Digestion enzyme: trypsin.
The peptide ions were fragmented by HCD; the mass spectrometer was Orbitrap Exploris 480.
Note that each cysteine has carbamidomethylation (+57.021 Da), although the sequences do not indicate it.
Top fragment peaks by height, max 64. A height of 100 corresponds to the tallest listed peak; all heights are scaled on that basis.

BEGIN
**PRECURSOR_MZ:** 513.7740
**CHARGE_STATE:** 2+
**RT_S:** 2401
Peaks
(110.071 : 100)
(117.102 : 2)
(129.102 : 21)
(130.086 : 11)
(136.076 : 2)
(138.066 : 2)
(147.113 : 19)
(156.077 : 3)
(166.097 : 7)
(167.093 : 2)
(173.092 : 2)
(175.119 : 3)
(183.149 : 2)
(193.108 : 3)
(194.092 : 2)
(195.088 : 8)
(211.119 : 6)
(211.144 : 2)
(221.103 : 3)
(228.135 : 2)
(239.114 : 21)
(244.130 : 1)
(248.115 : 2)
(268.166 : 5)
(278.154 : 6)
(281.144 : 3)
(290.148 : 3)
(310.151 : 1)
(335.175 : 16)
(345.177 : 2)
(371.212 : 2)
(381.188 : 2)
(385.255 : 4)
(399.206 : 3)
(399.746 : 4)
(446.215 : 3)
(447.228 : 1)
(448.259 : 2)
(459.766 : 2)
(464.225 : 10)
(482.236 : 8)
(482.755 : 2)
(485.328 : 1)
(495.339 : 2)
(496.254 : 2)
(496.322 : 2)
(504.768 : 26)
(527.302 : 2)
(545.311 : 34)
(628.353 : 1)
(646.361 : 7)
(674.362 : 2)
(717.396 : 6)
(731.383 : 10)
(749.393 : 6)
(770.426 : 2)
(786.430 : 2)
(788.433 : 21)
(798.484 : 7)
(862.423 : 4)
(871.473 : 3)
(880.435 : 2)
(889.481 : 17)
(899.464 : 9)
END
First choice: HTAATPLGMK - high, 99%
Modified residues: none
Calculated mass: 1025.5328 Da
Error: +0.6 ppm
Bond coverage: 9 of 9
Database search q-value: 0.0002
Order not shown by the fragments: none
Ions assigned:
mz,ion
110.071,Imm-H
129.102,y1-H2O
130.086,y1-NH3
147.113,y1
173.092,internal-TA
183.149,internal-PL-CO
211.119,a2
211.144,internal-PL
221.103,b2-H2O
239.114,b2
244.130,internal-TAA
268.166,internal-PLG
278.154,y2
281.144,b6-H2O²⁺
290.148,b6²⁺
310.151,b3
335.175,y3
345.177,internal-TAAT
381.188,b4
399.206,internal-PLGM
448.259,y4
464.225,b5-H2O
482.236,b5
504.768,precursor-H2O²⁺
545.311,y5
628.353,y6-H2O
646.361,y6
674.362,b7-H2O
717.396,y7
731.383,b8-H2O
749.393,b8
770.426,y8-H2O
788.433,y8
862.423,b9-H2O
871.473,y9-H2O
880.435,b9
889.481,y9